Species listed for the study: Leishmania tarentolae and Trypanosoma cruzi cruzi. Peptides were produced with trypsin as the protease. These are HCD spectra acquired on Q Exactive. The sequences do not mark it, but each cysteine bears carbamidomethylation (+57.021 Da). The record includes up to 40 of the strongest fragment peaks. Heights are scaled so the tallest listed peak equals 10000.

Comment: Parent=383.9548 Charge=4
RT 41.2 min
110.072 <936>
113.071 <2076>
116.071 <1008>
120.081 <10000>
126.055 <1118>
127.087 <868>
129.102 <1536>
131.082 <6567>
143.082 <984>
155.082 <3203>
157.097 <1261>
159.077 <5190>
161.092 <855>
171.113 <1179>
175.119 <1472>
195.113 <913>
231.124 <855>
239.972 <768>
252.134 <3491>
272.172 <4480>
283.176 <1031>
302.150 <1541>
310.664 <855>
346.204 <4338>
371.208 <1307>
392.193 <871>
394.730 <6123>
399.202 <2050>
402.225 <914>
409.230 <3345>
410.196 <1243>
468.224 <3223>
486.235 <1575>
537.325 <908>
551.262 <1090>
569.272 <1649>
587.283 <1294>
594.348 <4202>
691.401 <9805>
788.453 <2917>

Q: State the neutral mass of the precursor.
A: Applying (m/z − 1.00728) × 4 yields 1531.790 Da.

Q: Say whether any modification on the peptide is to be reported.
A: No reportable modification.

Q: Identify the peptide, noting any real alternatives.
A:
1) ASPPGFSTPPGKHPR, probability 0.99

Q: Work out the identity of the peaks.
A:
y1: 175.119
y2: 272.172
y3: 409.230
y4: 537.325
y5: 594.348
y6: 691.401
y6 2+: 346.204
y7: 788.453
y7 2+: 394.730
b2: 159.077
b5-H2O: 392.193
a2: 131.082
internal-PG-CO: 127.087
internal-PG: 155.082
internal-PP: 195.113
internal-PPG: 252.134
internal-PGK: 283.176
internal-PGF: 302.150
internal-PPGF: 399.202
internal-PPGFS: 486.235
internal-PPGFST: 587.283
imm(H): 110.072
imm(F): 120.081

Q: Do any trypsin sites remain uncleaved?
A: n = 1; after K12.

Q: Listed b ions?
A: b2.